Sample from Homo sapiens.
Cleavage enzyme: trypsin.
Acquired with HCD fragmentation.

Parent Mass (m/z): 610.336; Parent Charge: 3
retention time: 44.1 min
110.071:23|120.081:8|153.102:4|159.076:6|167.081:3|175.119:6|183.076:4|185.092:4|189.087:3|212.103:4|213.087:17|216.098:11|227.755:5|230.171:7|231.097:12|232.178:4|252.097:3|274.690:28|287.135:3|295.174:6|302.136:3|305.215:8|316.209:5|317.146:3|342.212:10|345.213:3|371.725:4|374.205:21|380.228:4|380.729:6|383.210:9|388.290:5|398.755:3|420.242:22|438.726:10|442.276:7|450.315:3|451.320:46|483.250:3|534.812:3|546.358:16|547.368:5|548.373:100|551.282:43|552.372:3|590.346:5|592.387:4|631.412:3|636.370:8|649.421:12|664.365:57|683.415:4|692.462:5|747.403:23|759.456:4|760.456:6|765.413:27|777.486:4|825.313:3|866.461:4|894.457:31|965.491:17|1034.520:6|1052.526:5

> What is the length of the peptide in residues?
It has 11 residues.

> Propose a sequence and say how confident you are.
1) (tmtpro)-DMITEASQTPK(tmtpro) (prob. 99%)

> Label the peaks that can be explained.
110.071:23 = ?|120.081:8 = ?|153.102:4 = ?|159.076:6 = int. AS|167.081:3 = ?|175.119:6 = ?|183.076:4 = ?|185.092:4 = ?|189.087:3 = ?|212.103:4 = ?|213.087:17 = int. TE-H2O|216.098:11 = int. SQ|227.755:5 = ?|230.171:7 = ?|231.097:12 = int. TE|232.178:4 = ?|252.097:3 = ?|274.690:28 = y2^2|287.135:3 = int. ASQ|295.174:6 = ?|302.136:3 = int. TEA|305.215:8 = tag ion|316.209:5 = y3-H2O^2|317.146:3 = int. SQT|342.212:10 = ?|345.213:3 = ?|371.725:4 = ?|374.205:21 = ?|380.228:4 = ?|380.729:6 = y4-NH3^2|383.210:9 = ?|388.290:5 = ?|398.755:3 = ?|420.242:22 = b1|438.726:10 = ?|442.276:7 = ?|450.315:3 = ?|451.320:46 = y1|483.250:3 = ?|534.812:3 = ?|546.358:16 = ?|547.368:5 = ?|548.373:100 = y2|551.282:43 = b2|552.372:3 = ?|590.346:5 = ?|592.387:4 = ?|631.412:3 = y3-H2O|636.370:8 = a3|649.421:12 = y3|664.365:57 = b3|683.415:4 = ?|692.462:5 = ?|747.403:23 = b4-H2O|759.456:4 = ?|760.456:6 = y4-NH3|765.413:27 = b4|777.486:4 = y4|825.313:3 = ?|866.461:4 = a5|894.457:31 = b5|965.491:17 = b6|1034.520:6 = b7-H2O|1052.526:5 = b7

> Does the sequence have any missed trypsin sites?
None present.

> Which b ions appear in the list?
b1, b2, b3, b4, b5, b6 and b7.